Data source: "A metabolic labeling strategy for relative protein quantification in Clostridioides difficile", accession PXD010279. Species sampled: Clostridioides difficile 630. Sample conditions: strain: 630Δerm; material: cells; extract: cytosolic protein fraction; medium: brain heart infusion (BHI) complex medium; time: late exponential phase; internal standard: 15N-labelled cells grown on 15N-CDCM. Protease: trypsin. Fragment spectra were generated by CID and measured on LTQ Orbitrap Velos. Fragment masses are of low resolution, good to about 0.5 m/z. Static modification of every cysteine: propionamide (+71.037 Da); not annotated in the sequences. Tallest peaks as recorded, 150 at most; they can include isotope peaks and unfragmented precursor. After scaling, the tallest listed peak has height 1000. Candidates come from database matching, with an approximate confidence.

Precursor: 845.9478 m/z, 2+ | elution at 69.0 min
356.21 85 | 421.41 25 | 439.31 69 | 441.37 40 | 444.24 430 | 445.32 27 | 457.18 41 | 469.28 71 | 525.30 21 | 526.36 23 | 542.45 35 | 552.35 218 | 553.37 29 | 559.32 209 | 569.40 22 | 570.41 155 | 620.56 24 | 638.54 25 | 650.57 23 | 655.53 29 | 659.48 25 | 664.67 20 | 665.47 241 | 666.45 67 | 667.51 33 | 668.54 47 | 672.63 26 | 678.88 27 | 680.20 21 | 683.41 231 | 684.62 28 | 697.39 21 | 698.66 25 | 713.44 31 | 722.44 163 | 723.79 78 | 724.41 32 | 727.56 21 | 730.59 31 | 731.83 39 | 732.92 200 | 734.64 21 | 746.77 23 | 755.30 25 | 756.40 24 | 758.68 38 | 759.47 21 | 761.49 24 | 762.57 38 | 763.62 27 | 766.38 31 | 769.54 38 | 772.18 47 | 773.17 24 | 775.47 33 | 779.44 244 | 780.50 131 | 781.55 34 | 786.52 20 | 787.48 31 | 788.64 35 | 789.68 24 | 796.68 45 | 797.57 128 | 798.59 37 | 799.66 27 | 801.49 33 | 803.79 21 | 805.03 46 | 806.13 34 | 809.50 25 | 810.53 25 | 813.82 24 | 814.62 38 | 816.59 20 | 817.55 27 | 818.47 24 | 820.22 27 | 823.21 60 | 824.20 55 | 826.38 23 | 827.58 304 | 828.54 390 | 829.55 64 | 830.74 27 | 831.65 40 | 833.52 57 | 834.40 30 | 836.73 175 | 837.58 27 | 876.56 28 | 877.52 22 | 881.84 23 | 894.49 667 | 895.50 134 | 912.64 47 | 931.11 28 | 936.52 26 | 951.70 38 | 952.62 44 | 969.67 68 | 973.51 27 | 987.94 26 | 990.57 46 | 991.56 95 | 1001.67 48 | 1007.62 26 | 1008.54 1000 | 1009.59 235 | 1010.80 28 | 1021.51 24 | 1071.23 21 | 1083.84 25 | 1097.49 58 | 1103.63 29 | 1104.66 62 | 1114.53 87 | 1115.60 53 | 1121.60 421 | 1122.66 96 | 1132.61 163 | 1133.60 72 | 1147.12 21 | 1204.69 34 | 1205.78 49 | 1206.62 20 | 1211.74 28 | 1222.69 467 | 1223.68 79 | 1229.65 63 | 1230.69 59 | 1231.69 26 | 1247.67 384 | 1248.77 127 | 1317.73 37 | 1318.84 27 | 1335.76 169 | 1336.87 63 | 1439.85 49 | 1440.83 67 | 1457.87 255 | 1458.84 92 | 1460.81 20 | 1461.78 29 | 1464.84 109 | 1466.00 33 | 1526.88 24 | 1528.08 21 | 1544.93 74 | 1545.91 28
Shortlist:
* ILELTLNN[Deamidated]GYDPISK (98%)
Modifications: deamidation on N8
Calculated monoisotopic mass: 1689.8825 Da
Share of listed intensity explained: 64%
Bonds covered: 12 of 14
Observed mass: 1689.881 Da
Residues the ladder does not order: P12-I13
Peak identities: b3 356.21 | a4 441.37 | y4 444.24 | y4 13C 445.32 | b4 469.28 | b5-H2O 552.35 | b5-H2O 13C 553.37 | y5 559.32 | b5 570.41 | a6 655.53 | b6-H2O 665.47 | b6-H2O 13C 666.45 | b6 683.41 | y6 722.44 | y13^2+ 732.92 | y7 779.44 | b7 797.57 | b7 13C 798.59 | y8 894.49 | b8 912.64 | b9-NH3 952.62 | b9 969.67 | y9-NH3 991.56 | y9 1008.54 | y9 13C 1009.59 | y10-H2O 1103.63 | y10 1121.60 | y10 13C 1122.66 | b10 1132.61 | b10 13C 1133.60 | y11 1222.69 | y11 13C 1223.68 | b11-H2O 1229.65 | b11 1247.67 | b11 13C 1248.77 | y12-H2O 1317.73 | y12-H2O 13C 1318.84 | y12 1335.76 | y12 13C 1336.87 | b13-H2O 1439.85 | b13-NH3 1440.83 | b13 1457.87 | b13 13C 1458.84 | y13 1464.84 | y13 13C 1466.00 | b14-H2O 1526.88 | b14 1544.93 | b14 13C 1545.91